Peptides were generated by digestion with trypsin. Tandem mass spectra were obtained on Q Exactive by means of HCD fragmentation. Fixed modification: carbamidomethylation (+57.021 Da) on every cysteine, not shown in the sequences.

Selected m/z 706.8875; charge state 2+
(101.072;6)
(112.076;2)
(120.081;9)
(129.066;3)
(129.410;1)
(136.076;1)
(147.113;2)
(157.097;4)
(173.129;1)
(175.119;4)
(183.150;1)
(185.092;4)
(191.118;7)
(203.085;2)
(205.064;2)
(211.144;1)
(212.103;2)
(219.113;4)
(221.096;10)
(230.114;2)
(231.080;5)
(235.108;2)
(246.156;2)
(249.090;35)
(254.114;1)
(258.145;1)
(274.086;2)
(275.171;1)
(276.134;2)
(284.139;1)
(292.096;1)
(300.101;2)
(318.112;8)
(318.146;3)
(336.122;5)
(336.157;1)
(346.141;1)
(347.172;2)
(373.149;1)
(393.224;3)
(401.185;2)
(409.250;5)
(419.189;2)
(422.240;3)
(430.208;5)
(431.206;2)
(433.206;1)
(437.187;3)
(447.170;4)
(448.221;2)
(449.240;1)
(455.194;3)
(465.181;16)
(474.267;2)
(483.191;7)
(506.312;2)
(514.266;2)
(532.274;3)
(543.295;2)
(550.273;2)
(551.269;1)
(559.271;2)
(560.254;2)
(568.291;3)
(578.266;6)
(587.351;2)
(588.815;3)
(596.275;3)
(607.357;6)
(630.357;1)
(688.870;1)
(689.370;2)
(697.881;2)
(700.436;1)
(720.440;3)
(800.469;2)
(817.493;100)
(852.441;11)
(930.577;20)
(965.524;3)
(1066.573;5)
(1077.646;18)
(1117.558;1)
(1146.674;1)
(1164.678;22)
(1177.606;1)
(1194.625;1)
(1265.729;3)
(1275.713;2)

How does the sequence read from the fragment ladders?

The precursor has m/z 706.8875 and charge 2+, which gives a neutral mass of 1411.760 Da.

The y ions, taken from the C-terminus, build up from water plus a proton (19.018):
y1 175.119: +156.101 = R
y2 246.156: +71.037 = A
y3 393.224: +147.068 = F
y4 506.312: +113.088 = L/I
y5 607.357: +101.045 = T
y6 720.440: +113.083 = L/I
y7 817.493: +97.053 = P
y8 930.577: +113.084 = L/I
y9 1077.646: +147.069 = F
y10 1164.678: +87.032 = S
y11 1265.729: +101.051 = T
Last y ion to MH+: 147.04 = M(+15.99)

Here is the b series, read from the N-terminus and starting from a proton (1.007):
b2 249.090: +248.083 = a gap that could be M(+15.99) + T
b3 336.122: +87.032 = S
b4 483.191: +147.069 = F
b5 596.275: +113.084 = L/I

The spectrum matches M[Oxidation]TSFLPITLFAR, whose calculated mass is 1411.753 Da. The mass differences alone cannot distinguish L from I.

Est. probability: 99%
Assigned peaks:
- F immonium, 120.081
- y1, 175.119
- internal-LP-CO, 183.150
- b2-CH4SO, 185.092
- internal-FA-CO, 191.118
- internal-LP, 211.144
- internal-FA, 219.113
- a2, 221.096
- b2-H2O, 231.080
- internal-SF, 235.108
- y2, 246.156
- b2, 249.090
- b3-H2O, 318.112
- internal-TSF-H2O, 318.146
- b3, 336.122
- internal-TSF, 336.157
- y3, 393.224
- y7 2+, 409.250
- internal-TSFL, 449.240
- a4, 455.194
- b4-H2O, 465.181
- b4, 483.191
- y4, 506.312
- b5-CH4SO, 532.274
- b5-H2O, 578.266
- b5, 596.275
- y5, 607.357
- prec-H2O 2+, 697.881
- y6, 720.440
- y7-NH3, 800.469
- y7, 817.493
- y8, 930.577
- y9, 1077.646
- y10-H2O, 1146.674
- y10, 1164.678
- y11, 1265.729